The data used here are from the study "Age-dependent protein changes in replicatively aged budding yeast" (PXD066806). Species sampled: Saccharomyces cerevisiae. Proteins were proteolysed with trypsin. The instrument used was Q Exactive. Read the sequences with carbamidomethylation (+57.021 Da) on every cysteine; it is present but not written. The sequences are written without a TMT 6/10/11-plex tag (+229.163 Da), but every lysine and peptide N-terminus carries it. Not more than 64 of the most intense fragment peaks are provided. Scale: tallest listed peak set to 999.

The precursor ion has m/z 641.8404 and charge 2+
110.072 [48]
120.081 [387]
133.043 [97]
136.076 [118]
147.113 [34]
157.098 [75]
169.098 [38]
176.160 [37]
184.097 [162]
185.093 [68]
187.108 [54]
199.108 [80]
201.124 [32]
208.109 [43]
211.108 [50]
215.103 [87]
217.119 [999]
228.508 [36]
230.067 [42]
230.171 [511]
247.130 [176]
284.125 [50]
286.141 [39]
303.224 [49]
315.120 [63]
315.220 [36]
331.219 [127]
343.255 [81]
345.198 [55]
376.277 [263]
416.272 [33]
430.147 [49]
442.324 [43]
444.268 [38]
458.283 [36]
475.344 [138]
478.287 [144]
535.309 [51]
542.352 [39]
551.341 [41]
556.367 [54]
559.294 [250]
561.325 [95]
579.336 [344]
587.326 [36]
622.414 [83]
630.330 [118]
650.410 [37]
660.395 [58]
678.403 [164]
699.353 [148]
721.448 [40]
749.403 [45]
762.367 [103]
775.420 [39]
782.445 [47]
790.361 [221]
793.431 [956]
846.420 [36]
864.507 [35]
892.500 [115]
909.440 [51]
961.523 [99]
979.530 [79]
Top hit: TFTVDVSSPT
Conf.: confident, 99%
Formula: C54[13C]4H92N11[15N]O20
Theoretical neutral mass: 1281.6655 Da
Error: +0.6 ppm
Bond coverage: 8 of 9
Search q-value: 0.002
Organism: Saccharomyces cerevisiae
Specificity: one end was not made by the enzyme
Residues whose order the peaks leave open: P9-T10
Fragment matches:
ion	m/z
immonium F	120.081
internal SP-CO	157.098
internal VS-H2O	169.098
internal SP	185.093
internal VS	187.108
y2-H2O	199.108
internal TV	201.124
internal VD	215.103
y2	217.119
tag ion	230.171
y3-H2O	286.141
a1	303.224
b1	331.219
b2	478.287
a3	551.341
b3-H2O	561.325
b3	579.336
a4	650.410
b4-H2O	660.395
b4	678.403
b5-H2O	775.420
b5	793.431
a6	864.507
b6	892.500
b7-H2O	961.523
b7	979.530